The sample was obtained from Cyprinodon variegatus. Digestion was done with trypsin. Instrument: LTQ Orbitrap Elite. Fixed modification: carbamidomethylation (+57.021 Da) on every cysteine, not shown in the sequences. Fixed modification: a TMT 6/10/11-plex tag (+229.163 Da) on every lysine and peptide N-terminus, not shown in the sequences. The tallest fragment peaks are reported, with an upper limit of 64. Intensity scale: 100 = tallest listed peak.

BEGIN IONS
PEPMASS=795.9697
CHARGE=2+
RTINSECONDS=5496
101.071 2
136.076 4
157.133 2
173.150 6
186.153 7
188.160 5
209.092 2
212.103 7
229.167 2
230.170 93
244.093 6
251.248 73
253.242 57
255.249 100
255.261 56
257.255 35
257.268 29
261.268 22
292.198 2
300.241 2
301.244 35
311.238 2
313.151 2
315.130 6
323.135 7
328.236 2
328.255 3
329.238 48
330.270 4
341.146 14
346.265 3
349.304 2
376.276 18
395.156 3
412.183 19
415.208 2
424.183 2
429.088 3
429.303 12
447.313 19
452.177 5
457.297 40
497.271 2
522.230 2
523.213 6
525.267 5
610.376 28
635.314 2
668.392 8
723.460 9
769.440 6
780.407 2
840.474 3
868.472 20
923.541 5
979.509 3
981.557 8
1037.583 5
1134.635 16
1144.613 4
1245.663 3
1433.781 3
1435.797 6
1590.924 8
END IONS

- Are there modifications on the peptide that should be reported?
  No.

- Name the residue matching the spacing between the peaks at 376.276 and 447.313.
  Observed difference: 71.037. Matching residue: alanine (A). Residue mass: 71.037.

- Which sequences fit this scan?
  VQPNEAIYAK (99%)

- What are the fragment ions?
  m/z 376.276: y1 +K
m/z 447.313: y2 +A
m/z 610.376: y3 +Y
m/z 723.460: y4 +I
m/z 923.541: y6 +EA
m/z 1037.583: y7 +N
m/z 1134.635: y8 +P
m/z 329.238: b1 +V
m/z 457.297: b2 +Q
m/z 668.392: b4 +PN
m/z 868.472: b6 +EA
m/z 981.557: b7 +I
m/z 1144.613: b8 +Y
m/z 1245.663: y9-NH3
m/z 780.407: b5-NH3
m/z 301.244: a1
m/z 429.303: a2
m/z 840.474: a6
m/z 1590.924: precursor
m/z 315.130: int(NEA)
m/z 323.135: int(PNE-H2O)
m/z 341.146: int(PNE)
m/z 412.183: int(PNEA)
m/z 525.267: int(PNEAI)
m/z 101.071: Q immonium
m/z 136.076: Y immonium
m/z 230.170: whole tag